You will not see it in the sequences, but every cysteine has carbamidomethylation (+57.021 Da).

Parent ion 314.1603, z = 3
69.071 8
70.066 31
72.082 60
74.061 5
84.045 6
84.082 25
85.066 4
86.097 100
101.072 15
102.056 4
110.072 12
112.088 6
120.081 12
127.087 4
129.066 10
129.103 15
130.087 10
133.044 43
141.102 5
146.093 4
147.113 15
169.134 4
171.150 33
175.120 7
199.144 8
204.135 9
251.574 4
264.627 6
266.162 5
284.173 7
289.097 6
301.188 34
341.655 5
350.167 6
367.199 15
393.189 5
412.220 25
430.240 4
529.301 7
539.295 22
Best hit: IGACPSAHK
Probability correct: 0.70
Other candidates: none found
Measured neutral mass: 939.459 Da
Explained peaks: 70.066 is immonium P; 74.061 is y1++; 84.082 is immonium K-NH3; 86.097 is immonium L/I; 110.072 is immonium H; 129.103 is y1-H2O; 130.087 is y1-NH3; 133.044 is immonium C(cam); 147.113 is y1; 266.162 is y2-H2O; 284.173 is y2; 289.097 is int(GAC); 341.655 is y6-NH3++; 350.167 is y6++; 393.189 is int(PSAH); 539.295 is y5

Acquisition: The specimen is from Homo sapiens. Sample details: time: 7 h; method: label-free. Enzymatic digestion was performed using trypsin. Fragment ions were generated by HCD.